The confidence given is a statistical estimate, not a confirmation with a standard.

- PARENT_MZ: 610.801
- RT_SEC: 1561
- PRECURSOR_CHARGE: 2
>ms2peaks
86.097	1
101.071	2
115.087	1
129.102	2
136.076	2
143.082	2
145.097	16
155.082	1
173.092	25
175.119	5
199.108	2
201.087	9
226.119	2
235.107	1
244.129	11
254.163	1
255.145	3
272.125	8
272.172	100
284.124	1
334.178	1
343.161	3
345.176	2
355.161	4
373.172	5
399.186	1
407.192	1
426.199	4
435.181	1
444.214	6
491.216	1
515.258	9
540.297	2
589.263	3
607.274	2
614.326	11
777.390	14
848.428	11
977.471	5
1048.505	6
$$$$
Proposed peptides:
1. TAAEAYVAGDPR | high, 99%
Calculated mass: 1219.5833 Da
Matched intensity: 90%
Backbone bonds with an ion: 8 of 11
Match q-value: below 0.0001
Fragment matches: 272.172 (y2) | 173.092 (b2) | 145.097 (a2) | 244.129 (b3) | 848.428 (y8) | 614.326 (y6) | 515.258 (y5) | 201.087 (internal AE) | 272.125 (internal AAE) | 444.214 (b5) | 1048.505 (y10) | 977.471 (y9) | 175.119 (y1) | 373.172 (b4) | 355.161 (b4-H2O) | 426.199 (b5-H2O) | 255.145 (y2-NH3) | 343.161 (internal AAEA) | 589.263 (b6-H2O) | 136.076 (Imm-Y) | 226.119 (b3-H2O) | 143.082 (internal AA) | 345.176 (a4) | 607.274 (b6) | 155.082 (b2-H2O) | 254.163 (y2-H2O) | 334.178 (internal AYV) | 235.107 (internal AY) | 115.087 (internal AA-CO)

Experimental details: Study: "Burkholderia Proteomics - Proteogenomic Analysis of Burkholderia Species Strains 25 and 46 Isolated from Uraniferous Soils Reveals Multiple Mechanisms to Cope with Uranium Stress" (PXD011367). Source organism: Burkholderia sp. H5.7(2011). Sample details: strain: SRS-46; genome: SAMN08567954; material: cells; treatment: untreated (no uranium); dose: 0 µM uranium; time: 1 day; medium: 4 M medium with 0.04% yeast extract. Enzymatic digestion was performed using trypsin. The mass spectrometer was Q Exactive.